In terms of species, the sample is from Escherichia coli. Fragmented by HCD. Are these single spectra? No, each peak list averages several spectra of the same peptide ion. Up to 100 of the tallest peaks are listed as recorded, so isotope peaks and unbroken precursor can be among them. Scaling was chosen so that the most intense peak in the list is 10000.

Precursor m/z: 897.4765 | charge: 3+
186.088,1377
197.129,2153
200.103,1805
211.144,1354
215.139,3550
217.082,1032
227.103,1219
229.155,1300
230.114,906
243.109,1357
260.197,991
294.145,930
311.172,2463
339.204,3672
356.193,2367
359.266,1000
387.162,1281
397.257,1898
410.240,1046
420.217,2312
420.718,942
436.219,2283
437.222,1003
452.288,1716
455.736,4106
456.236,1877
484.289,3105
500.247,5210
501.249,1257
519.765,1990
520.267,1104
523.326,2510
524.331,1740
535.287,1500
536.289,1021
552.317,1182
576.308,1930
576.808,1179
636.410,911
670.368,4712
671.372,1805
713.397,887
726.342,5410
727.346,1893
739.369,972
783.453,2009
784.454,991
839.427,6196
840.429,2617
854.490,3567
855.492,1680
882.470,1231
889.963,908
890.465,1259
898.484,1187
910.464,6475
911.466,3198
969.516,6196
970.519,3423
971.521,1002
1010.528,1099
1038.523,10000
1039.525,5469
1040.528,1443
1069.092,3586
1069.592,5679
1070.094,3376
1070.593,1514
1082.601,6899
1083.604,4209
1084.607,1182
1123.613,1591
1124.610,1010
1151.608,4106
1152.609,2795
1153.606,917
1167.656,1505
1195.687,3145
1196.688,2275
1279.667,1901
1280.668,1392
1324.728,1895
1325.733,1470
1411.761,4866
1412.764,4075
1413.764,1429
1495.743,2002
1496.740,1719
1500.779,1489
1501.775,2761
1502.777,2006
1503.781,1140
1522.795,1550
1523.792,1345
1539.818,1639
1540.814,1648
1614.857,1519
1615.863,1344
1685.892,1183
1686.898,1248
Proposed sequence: DRDIPELAQLQSEILDAIWSHLK
Conf.: almost certain
Calculated mass: 2689.4075 Da
Explained intensity: 70%
Bond coverage: 18 of 22
Residues whose order the peaks leave open: D1-D3, P5-E6, L22-K23
Assigned peaks: int AQ 200.10, int IP 211.14, int SE 217.08, int PE 227.10, y2 260.20, b3 387.16, y3 397.26, b7²⁺ 420.22, b7²⁺ M+1 420.72, b8²⁺ 455.74, b8²⁺ M+1 456.24, y4 484.29, b4 500.25, b4 M+1 501.25, b9²⁺ 519.77, b9²⁺ M+1 520.27, b10²⁺ 576.31, b10²⁺ M+1 576.81, y5 670.37, y5 M+1 671.37, b6 726.34, b6 M+1 727.35, b13-H2O²⁺ 739.37, y6 783.45, y6 M+1 784.45, b7 839.43, b7 M+1 840.43, y7 854.49, y7 M+1 855.49, y15-NH3²⁺ 882.47, b8 910.46, b8 M+1 911.47, y8 969.52, y8 M+1 970.52, y8 M+2 971.52, a9 1010.53, b9 1038.52, b9 M+1 1039.53, b9 M+2 1040.53, y9 1082.60, y9 M+1 1083.60, y9 M+2 1084.61, a10 1123.61, a10 M+1 1124.61, b10 1151.61, b10 M+1 1152.61, b10 M+2 1153.61, y10 1195.69, y10 M+1 1196.69, b11 1279.67, b11 M+1 1280.67, y11 1324.73, y11 M+1 1325.73, y12 1411.76, y12 M+1 1412.76, y12 M+2 1413.76, b13 1495.74, b13 M+1 1496.74, y13-NH3 1522.80, y13-NH3 M+1 1523.79, y13 1539.82, y13 M+1 1540.81